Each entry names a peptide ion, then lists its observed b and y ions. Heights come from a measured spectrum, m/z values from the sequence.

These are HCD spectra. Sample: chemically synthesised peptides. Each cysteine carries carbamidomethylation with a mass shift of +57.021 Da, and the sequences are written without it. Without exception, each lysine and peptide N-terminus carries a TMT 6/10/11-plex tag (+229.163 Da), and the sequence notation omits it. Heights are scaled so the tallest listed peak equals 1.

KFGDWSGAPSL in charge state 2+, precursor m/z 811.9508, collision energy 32
BEGIN PEAKS
- 219.134 <0.150> [y2]
- 316.187 <0.770> [y3]
- 387.224 <0.040> [y4]
- 546.816 <0.090> [b5^2+]
- 587.428 <0.110> [b1]
- 590.332 <0.210> [b6^2+]
- 618.843 <0.830> [b7^2+]
- 654.361 <1.000> [b8^2+]
- 702.887 <0.050> [b9^2+]
- 717.357 <0.010> [y7]
- 734.497 <0.030> [b2]
- 746.403 <0.160> [b10^2+]
- 791.518 <0.020> [b3]
- 906.545 <0.260> [b4]
- 1092.624 <0.040> [b5]
- 1179.656 <0.060> [b6]
- 1236.678 <0.160> [b7]
- 1307.715 <0.320> [b8]
END PEAKS

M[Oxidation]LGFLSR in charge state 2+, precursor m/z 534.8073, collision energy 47
BEGIN PEAKS
- 175.119 <1.000> [y1]
- 262.151 <0.110> [y2]
- 375.235 <0.080> [y3]
- 377.206 <0.080> [b1]
- 490.290 <0.020> [b2]
- 522.303 <0.060> [y4]
- 547.311 <0.110> [b3]
- 579.325 <0.370> [y5]
- 692.409 <0.250> [y6]
- 694.380 <0.060> [b4]
END PEAKS

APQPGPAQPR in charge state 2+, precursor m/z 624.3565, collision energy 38
BEGIN PEAKS
- 175.119 <0.040> [y1]
- 272.172 <0.140> [y2]
- 284.664 <0.010> [y5^2+]
- 301.207 <1.000> [b1]
- 361.701 <0.060> [y7^2+]
- 398.260 <0.040> [b2]
- 400.230 <0.030> [y3]
- 474.257 <0.070> [y9^2+]
- 526.319 <0.340> [b3]
- 568.320 <0.040> [y5]
- 625.342 <0.070> [y6]
- 680.393 <0.130> [b5]
- 722.394 <0.440> [y7]
- 848.483 <0.050> [b7]
- 850.453 <0.030> [y8]
- 947.506 <0.660> [y9]
- 976.541 <0.070> [b8]
END PEAKS